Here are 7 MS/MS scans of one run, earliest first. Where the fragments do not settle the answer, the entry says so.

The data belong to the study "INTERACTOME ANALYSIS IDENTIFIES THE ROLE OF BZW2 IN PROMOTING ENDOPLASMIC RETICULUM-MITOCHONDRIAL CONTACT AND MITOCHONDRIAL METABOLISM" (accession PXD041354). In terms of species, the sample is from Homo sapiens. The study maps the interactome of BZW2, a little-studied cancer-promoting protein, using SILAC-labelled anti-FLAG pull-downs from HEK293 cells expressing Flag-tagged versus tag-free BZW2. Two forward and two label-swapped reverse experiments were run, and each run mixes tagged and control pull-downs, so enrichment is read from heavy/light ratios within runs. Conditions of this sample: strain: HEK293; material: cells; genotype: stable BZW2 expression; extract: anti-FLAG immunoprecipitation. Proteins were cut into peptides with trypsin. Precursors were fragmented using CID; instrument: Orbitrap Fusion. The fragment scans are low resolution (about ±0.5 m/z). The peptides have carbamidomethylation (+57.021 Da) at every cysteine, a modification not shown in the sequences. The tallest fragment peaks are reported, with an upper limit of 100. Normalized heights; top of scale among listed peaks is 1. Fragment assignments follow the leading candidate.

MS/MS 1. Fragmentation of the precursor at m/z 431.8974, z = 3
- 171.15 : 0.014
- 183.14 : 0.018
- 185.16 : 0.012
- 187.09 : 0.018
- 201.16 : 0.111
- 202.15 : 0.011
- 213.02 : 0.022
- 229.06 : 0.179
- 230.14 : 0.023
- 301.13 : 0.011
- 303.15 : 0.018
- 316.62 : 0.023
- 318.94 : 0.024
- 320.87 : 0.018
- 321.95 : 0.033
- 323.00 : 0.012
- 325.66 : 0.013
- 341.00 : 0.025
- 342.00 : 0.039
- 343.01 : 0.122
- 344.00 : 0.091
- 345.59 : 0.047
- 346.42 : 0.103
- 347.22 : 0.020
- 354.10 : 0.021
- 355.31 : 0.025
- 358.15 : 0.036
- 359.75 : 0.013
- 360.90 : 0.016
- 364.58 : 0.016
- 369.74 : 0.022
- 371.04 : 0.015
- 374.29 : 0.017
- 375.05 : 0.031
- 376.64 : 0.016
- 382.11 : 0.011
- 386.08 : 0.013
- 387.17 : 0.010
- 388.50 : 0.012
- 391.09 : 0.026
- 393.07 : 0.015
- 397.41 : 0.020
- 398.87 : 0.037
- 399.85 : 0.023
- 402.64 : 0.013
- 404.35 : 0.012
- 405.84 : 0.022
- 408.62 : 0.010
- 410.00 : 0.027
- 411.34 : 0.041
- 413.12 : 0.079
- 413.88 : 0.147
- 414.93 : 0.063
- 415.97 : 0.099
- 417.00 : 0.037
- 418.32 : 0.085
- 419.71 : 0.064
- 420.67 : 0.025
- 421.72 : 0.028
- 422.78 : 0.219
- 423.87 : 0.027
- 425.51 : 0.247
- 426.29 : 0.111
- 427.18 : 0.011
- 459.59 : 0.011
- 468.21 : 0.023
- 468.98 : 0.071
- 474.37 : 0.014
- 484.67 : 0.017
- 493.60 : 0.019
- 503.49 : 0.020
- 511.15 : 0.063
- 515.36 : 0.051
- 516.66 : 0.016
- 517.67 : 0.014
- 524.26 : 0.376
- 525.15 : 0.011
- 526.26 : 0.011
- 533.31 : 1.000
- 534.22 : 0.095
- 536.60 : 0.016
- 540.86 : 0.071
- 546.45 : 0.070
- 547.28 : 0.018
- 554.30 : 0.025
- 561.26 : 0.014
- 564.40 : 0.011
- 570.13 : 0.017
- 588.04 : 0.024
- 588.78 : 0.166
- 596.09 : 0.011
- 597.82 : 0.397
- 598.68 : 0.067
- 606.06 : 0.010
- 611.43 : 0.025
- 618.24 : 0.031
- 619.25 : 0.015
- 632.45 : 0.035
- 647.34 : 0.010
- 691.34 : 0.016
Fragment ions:
201.16: a2
229.06: b2
355.31: y3
358.15: b3
413.88: b7²⁺
418.32: y7²⁺
524.26: y9-H2O²⁺
533.31: y9²⁺
588.78: y10-H2O²⁺
597.82: y10²⁺
ID: VEETTEHLVTK(+8.01)
Confidence: very high
Other possibilities: none close
Modifications: a heavy SILAC label on K11
Molecular formula: C49[13C]6H92N12[15N]2O21
Theoretical neutral mass: 1292.6703 Da
Share of listed intensity explained: 45%
Taxon: Homo sapiens
Observed mass: 1292.670 Da
Residues whose order the peaks leave open: T5-H7, V9-K11

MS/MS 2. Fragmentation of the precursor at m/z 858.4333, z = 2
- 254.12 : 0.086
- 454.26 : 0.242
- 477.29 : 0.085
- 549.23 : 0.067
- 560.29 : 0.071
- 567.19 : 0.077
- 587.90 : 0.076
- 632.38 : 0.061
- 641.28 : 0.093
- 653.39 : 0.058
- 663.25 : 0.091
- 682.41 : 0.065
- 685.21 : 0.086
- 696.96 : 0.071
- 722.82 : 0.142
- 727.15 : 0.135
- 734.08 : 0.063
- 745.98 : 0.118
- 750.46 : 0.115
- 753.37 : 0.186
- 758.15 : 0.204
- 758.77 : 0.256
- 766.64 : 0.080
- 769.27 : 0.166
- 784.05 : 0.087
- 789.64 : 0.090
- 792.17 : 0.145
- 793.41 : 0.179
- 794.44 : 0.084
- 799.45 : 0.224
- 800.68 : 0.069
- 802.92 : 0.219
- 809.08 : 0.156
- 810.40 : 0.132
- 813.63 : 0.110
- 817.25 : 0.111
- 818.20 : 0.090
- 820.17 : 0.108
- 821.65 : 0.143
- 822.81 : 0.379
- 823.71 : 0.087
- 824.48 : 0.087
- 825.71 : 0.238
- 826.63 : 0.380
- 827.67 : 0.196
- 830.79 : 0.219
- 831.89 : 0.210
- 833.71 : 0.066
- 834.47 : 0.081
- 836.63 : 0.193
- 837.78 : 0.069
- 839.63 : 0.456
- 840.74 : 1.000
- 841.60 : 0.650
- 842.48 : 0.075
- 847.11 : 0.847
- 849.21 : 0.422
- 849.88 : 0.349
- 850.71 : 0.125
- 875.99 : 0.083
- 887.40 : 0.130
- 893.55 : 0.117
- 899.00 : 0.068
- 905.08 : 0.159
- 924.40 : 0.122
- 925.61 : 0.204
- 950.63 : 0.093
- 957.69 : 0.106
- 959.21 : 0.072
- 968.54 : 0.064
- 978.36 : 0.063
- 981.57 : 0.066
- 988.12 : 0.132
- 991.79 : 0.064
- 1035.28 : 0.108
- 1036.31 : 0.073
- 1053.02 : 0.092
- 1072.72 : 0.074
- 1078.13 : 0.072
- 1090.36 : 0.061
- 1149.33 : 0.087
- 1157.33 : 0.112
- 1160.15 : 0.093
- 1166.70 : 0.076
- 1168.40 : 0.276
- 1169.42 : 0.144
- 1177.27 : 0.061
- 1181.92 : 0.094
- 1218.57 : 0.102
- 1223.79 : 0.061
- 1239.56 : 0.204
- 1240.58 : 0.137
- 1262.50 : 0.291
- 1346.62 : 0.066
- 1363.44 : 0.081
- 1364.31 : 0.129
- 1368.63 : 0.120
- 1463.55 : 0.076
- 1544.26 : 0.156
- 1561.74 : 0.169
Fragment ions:
254.12: y2
454.26: y4
477.29: b4
663.25: b6
792.17: b7
793.41: y7-NH3
794.44: y7-NH3 13C
809.08: y14²⁺
810.40: y7
849.21: prec-H2O²⁺
924.40: y8
1035.28: b9
1036.31: b9 13C
1149.33: b10
1168.40: y10
1169.42: y10 13C
1239.56: y11
1240.58: y11 13C
1262.50: b11
1346.62: b12-NH3
1363.44: b12
1368.63: y12
1561.74: b14
ID: VTFEADENENITVVK(+8.01)
Confidence: very high
Other possibilities: none close
Modifications: a heavy SILAC label on K15
Molecular formula: C68[13C]6H118N16[15N]2O28
Theoretical neutral mass: 1714.8505 Da
Share of listed intensity explained: 23%
Taxon: Homo sapiens
Observed mass: 1714.852 Da
Residues whose order the peaks leave open: T2-F3

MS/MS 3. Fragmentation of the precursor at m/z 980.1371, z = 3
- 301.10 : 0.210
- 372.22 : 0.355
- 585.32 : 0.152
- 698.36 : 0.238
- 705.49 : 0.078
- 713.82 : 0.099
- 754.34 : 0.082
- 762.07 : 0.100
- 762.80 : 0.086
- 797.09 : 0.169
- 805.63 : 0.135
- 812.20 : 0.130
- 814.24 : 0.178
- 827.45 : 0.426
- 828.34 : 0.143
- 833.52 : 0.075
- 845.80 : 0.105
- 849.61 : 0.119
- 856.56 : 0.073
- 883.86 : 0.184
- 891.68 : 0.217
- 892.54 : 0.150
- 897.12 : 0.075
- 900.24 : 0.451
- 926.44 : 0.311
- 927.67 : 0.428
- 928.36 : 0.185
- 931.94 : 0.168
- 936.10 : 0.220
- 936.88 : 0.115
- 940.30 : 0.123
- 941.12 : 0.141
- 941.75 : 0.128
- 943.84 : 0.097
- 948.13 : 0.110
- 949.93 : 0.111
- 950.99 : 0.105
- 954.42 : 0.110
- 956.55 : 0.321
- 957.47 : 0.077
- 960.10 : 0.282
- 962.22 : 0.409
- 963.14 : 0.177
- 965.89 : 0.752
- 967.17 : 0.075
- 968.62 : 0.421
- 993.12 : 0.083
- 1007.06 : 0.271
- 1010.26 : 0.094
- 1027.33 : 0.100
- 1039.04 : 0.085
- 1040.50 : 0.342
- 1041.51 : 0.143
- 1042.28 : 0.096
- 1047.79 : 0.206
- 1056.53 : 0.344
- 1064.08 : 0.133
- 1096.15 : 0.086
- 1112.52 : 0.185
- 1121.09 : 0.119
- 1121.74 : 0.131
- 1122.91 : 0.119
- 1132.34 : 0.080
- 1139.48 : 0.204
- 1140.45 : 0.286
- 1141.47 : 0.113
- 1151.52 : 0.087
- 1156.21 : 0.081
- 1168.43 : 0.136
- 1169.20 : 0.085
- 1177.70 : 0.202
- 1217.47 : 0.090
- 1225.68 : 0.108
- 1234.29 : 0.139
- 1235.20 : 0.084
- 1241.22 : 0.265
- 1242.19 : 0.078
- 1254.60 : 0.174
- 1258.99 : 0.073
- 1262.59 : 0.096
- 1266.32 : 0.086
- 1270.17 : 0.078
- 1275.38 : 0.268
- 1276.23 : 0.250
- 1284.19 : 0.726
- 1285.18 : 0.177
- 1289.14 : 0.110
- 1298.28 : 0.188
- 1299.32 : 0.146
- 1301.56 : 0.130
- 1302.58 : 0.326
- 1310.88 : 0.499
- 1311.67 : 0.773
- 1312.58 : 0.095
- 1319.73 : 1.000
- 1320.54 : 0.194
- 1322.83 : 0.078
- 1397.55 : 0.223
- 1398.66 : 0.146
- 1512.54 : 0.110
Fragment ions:
301.10: y3
372.22: y4
585.32: y6
698.36: y7
713.82: b12²⁺
812.20: b6
814.24: b14²⁺
827.45: y8
828.34: y8 13C
849.61: y17²⁺
856.56: b23³⁺
900.24: b16²⁺ or y18²⁺
926.44: y9
927.67: y26³⁺
949.93: b17²⁺
956.55: y19²⁺
1007.06: b18²⁺
1027.33: b8
1040.50: y10
1041.51: y10 13C
1056.53: b19²⁺
1064.08: y21²⁺
1139.48: y11
1140.45: b9
1141.47: b9 13C
1177.70: b21²⁺
1225.68: b22-H2O²⁺
1254.60: y12
1258.99: y24²⁺
1284.19: b23²⁺
1311.67: y13
1312.58: y13 13C
1319.73: b24²⁺
1322.83: y25²⁺
ID: (+43.01)-NHKEEMSQLTGQNSGDVNVEINVAPGK
Confidence: moderate
Other possibilities: none close
Observed mass: 2937.389 Da

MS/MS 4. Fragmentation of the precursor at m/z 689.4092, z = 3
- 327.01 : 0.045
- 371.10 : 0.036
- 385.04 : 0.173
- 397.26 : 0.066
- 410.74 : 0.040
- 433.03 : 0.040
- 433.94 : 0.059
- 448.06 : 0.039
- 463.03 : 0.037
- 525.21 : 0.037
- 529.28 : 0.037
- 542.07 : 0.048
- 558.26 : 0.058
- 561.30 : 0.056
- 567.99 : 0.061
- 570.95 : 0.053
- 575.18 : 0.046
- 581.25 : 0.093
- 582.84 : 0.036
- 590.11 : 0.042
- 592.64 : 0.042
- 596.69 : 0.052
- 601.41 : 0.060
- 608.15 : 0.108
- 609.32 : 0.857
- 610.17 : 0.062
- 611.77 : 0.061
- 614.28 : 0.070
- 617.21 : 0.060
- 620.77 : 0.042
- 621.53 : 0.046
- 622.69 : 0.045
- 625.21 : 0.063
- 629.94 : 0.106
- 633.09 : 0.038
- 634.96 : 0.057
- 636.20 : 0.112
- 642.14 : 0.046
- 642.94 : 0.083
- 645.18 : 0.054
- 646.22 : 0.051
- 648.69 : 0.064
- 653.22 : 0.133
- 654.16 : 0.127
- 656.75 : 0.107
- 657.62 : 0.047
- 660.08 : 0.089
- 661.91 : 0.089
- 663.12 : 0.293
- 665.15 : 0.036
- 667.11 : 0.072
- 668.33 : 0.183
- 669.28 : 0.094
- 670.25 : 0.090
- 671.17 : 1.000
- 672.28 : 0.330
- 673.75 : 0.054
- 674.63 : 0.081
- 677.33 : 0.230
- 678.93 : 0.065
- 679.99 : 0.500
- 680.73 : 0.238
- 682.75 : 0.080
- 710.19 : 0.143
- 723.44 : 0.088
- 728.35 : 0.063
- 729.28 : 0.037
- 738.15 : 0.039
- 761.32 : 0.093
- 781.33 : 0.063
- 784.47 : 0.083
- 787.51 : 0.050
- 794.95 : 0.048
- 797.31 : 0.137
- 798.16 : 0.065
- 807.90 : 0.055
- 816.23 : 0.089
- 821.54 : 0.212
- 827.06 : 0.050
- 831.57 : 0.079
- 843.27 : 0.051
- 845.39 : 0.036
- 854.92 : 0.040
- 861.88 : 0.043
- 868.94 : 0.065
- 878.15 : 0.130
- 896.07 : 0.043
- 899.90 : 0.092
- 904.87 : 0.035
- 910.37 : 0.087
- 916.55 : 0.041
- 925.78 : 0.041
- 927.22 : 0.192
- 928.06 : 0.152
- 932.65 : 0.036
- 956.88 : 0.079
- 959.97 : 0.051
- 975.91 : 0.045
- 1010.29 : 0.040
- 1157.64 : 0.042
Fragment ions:
581.25: y5
710.19: y6
797.31: y7
798.16: y7 13C
821.54: y14²⁺
878.15: y15²⁺
899.90: b16²⁺
910.37: y8
ID: IVVLFYK(+8.01)ADVLSEEAILK(+8.01)
Confidence: moderate
Other possibilities: none close
Observed mass: 2065.206 Da

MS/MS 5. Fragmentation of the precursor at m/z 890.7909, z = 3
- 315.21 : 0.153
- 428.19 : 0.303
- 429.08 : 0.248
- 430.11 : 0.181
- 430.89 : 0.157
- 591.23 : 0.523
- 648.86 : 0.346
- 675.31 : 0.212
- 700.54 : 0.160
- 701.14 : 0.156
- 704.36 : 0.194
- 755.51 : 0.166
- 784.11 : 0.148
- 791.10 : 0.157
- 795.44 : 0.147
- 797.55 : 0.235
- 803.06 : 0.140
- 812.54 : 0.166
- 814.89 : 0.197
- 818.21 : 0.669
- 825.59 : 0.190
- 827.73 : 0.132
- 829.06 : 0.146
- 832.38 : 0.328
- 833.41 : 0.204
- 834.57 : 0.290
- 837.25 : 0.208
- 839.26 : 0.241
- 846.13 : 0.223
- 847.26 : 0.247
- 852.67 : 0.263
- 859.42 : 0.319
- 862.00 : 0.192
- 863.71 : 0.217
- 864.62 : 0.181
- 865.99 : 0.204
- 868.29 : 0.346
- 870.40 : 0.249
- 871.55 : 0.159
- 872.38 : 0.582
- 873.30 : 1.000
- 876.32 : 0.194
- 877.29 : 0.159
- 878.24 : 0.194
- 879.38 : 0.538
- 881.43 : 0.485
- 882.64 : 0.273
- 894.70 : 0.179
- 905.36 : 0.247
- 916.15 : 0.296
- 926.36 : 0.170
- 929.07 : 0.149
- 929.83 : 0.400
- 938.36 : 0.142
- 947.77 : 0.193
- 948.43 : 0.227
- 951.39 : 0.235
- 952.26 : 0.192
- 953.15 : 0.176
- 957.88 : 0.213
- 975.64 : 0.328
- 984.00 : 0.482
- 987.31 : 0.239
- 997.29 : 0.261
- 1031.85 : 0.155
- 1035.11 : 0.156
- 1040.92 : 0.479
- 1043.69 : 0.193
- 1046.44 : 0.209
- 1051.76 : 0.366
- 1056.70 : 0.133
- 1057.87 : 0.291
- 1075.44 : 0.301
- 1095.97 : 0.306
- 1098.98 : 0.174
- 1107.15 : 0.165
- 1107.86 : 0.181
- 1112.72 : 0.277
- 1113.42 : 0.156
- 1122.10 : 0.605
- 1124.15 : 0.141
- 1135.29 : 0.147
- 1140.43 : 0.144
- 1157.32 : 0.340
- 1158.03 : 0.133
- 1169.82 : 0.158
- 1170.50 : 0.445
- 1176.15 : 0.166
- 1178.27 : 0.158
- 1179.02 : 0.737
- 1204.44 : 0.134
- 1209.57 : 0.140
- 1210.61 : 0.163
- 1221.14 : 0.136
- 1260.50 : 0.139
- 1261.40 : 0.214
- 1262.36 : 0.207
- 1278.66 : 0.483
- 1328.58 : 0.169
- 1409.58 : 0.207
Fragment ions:
315.21: y2
428.19: y3
591.23: y4
648.86: b12²⁺
704.36: y5 or b6
832.38: y6
833.41: y6 13C
870.40: b17²⁺
984.00: y18²⁺ or b19²⁺
1040.92: b20²⁺
1046.44: y8
1122.10: b21²⁺
1179.02: y21²⁺ or b22²⁺
1204.44: y10
1261.40: y11
1262.36: y11 13C
1409.58: b13
ID: SLIFDQSGTYLALGGTDVQIYICK(+8.01)
Confidence: high
Other possibilities: none close
Modifications: a heavy SILAC label on K24
Molecular formula: C114[13C]6H188N26[15N]2O38S
Theoretical neutral mass: 2669.3502 Da
Share of listed intensity explained: 22%
Taxon: Homo sapiens
Observed mass: 2669.351 Da
Residues whose order the peaks leave open: S1-A12, G15-T16, Q19-I20, C23-K24

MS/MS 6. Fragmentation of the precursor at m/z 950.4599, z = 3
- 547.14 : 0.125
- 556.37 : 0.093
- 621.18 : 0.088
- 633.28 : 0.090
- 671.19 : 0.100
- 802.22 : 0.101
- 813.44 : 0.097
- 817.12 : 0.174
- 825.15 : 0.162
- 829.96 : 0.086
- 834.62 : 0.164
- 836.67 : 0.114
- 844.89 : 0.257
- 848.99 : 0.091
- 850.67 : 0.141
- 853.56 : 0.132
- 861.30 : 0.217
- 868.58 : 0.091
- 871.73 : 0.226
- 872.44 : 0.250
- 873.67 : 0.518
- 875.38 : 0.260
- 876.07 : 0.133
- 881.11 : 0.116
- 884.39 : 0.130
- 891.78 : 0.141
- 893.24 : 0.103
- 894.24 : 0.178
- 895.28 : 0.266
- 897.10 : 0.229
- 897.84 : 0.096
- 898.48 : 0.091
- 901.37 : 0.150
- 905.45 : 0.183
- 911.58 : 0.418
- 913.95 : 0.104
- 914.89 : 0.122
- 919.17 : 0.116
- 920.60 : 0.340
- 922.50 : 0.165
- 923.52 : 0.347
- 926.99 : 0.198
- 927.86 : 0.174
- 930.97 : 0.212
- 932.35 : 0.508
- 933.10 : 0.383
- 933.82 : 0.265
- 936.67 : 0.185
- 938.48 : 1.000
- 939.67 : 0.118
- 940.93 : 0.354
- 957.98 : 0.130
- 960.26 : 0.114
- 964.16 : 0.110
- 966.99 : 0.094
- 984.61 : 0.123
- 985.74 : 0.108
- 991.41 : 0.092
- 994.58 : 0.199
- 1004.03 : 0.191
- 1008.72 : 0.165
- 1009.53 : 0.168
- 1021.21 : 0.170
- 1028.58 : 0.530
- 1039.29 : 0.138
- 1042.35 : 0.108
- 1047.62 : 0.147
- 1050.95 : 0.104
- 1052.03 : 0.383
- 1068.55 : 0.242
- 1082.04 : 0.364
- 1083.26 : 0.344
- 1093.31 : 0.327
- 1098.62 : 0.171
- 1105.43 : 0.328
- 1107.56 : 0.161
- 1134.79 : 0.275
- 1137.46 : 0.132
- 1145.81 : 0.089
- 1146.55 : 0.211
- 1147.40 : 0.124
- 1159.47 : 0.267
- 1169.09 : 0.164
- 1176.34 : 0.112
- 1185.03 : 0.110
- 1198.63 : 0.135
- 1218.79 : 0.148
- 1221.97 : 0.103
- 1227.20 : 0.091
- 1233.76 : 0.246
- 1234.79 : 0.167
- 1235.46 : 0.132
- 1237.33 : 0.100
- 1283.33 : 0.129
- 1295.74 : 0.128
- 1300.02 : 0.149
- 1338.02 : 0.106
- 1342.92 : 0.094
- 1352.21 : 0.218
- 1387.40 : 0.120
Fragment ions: none
ID: no confident match
Observed mass: 2848.358 Da

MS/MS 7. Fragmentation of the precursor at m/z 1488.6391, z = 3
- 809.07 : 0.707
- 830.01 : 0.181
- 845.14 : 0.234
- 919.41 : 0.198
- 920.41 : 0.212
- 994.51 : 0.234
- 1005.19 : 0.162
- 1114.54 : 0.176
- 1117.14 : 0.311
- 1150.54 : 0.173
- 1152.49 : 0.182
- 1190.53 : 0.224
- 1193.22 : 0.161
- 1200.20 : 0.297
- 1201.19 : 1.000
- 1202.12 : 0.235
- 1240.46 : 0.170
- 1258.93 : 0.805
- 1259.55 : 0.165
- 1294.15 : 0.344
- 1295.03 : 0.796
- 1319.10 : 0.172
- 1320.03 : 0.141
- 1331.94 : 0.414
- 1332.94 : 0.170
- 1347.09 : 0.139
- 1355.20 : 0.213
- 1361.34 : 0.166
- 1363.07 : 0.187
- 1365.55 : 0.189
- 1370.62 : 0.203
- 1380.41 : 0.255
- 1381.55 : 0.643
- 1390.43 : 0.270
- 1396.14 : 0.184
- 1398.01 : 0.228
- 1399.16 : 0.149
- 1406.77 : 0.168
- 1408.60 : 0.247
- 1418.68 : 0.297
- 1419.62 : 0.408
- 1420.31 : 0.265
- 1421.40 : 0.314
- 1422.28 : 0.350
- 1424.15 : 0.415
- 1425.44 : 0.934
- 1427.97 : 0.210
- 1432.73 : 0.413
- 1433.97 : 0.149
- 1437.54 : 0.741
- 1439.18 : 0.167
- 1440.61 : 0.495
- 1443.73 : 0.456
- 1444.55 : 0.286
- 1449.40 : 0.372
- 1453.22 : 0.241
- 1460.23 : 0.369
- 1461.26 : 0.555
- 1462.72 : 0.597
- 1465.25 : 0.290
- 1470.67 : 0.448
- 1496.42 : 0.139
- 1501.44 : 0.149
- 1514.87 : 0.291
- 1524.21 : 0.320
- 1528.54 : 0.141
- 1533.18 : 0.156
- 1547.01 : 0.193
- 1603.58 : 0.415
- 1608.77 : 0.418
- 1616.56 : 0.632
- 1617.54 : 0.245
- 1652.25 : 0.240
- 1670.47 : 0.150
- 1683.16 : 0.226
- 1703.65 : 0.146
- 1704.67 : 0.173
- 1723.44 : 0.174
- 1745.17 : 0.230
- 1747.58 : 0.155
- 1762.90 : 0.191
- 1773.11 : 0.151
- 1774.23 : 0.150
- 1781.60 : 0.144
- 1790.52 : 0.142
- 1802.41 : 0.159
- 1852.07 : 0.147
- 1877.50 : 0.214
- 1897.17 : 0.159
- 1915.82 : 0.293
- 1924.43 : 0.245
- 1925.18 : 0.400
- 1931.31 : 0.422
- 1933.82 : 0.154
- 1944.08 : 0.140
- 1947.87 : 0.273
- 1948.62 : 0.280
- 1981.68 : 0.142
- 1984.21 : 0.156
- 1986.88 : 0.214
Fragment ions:
809.07: y13²⁺
994.51: y16²⁺
1152.49: y19²⁺
1190.53: y9
1201.19: y20²⁺
1258.93: y21²⁺
1294.15: y22²⁺
1331.94: b24²⁺
1381.55: y24²⁺
1418.68: b12
1437.54: y25²⁺
1608.77: y29²⁺
1616.56: y13
1617.54: y13 13C
1652.25: y30²⁺
1703.65: b15
1704.67: b15 13C
1745.17: y31²⁺
1925.18: y34²⁺
1981.68: y35²⁺
ID: NQPYIDDEWSGLN(+0.98)GLSSADPNSDWNAPAEEWGNWVDEER
Confidence: low
Other possibilities: NQPYIDDEWSGLNGLSSADPNSDWNAPAEEWGNWVDEER with an M+1 precursor (very low); NQPYIDDEWSGLNGLSSADPN(+0.98)SDWNAPAEEWGNWVDEER (very low)
Observed mass: 4462.895 Da